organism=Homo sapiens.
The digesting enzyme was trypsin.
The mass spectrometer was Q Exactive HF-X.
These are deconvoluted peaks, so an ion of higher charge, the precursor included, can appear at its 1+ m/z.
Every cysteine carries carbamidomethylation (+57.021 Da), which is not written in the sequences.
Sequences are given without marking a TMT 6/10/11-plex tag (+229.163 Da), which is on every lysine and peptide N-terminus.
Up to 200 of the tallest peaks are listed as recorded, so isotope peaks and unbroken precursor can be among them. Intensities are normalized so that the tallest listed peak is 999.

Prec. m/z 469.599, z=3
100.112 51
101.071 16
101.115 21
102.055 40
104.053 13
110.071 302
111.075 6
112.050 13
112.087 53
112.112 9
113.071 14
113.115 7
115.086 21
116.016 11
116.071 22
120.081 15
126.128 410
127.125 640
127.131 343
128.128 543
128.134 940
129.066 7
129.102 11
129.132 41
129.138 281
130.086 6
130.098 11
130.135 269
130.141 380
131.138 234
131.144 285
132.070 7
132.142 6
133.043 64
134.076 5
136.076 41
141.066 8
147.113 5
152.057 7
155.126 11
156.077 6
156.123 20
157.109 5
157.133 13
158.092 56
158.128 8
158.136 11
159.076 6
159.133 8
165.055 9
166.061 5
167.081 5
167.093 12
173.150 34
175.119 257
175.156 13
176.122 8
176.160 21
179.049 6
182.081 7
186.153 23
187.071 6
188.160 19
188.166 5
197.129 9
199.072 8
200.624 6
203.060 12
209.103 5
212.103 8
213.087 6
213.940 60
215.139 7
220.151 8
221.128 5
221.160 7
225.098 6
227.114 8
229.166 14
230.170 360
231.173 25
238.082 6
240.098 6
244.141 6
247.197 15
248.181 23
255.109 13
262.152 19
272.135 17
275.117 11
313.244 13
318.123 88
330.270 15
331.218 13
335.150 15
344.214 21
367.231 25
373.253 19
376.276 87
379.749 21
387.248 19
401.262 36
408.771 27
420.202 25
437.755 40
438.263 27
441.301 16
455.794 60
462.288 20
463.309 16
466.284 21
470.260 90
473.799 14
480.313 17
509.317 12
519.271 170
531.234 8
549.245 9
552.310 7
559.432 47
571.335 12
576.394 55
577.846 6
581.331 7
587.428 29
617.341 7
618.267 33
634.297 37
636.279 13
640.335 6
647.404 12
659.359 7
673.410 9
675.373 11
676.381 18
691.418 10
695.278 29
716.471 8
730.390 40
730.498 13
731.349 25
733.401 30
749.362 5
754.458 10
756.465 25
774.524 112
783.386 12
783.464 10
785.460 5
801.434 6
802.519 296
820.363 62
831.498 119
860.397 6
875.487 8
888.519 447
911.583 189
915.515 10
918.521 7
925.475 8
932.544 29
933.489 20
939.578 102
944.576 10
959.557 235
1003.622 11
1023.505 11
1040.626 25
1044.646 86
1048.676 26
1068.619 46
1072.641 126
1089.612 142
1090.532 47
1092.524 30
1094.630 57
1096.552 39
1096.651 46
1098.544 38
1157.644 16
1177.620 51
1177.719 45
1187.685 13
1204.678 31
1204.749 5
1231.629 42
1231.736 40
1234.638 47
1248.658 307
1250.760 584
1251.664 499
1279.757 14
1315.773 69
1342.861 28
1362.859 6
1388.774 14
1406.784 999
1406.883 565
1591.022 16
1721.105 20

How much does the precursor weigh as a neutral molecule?
Applying (m/z − 1.00728) × 3 yields 1405.775 Da.

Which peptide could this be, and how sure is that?
1. KGEDALCR | 0.99

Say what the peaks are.
| m/z | ion |
|---|---|
| 175.119 | y1+ |
| 335.150 | y2+ |
| 519.271 | y4+ |
| 634.297 | y5+ |
| 212.103 | y5+++ |
| 820.363 | y7+ |
| 587.428 | b1+ |
| 387.248 | b3++ |
| 888.519 | b4+ |
| 959.557 | b5+ |
| 1072.641 | b6+ |
| 157.109 | y1-H2O+ |
| 158.092 | y1-NH3+ |
| 318.123 | y2-NH3+ |
| 756.465 | b3-NH3+ |
| 559.432 | a1+ |
| 1044.646 | a6+ |
| 1406.784 | prec+ |
| 102.055 | imm(E) |
| 112.087 | imm(R-NH3) |
| 133.043 | imm(C(cam)) |
| 230.170 | tag ion |
| 126.128 | reporter ion |
| 127.125 | reporter ion |
| 127.131 | reporter ion |
| 128.128 | reporter ion |
| 128.134 | reporter ion |
| 129.132 | reporter ion |
| 129.138 | reporter ion |
| 130.135 | reporter ion |
| 130.141 | reporter ion |
| 131.138 | reporter ion |
| 131.144 | reporter ion |
| 132.142 | reporter ion iso1 |
| 176.122 | y1+ iso1 |
| 231.173 | tag ion iso1 |